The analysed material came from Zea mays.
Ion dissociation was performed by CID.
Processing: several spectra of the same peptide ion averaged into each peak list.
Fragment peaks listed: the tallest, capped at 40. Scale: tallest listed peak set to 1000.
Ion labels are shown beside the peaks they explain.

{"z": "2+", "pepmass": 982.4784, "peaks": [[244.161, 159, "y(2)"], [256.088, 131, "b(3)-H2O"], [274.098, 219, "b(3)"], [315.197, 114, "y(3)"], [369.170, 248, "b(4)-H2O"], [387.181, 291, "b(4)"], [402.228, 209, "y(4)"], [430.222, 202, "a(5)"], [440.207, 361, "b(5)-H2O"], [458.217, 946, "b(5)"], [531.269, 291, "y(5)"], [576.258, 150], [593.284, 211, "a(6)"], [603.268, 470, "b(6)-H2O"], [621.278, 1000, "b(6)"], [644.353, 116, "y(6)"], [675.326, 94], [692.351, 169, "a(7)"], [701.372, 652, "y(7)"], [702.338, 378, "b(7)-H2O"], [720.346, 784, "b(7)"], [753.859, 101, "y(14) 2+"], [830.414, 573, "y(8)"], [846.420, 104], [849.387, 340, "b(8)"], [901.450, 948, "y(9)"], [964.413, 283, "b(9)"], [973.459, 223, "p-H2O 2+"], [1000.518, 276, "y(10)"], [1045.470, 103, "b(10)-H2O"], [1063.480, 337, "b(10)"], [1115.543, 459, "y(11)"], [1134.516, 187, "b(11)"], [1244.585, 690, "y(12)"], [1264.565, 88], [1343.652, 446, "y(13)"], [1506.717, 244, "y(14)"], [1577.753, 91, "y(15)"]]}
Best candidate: DGTLAYVEDVAEGLESAPK
Estimated probability: 99%
Competing matches: nothing close
Modifications: none | Elemental formula: C85H134N20O33 | Calculated mass: 1962.9422 Da | Backbone bonds with an ion: 15 of 18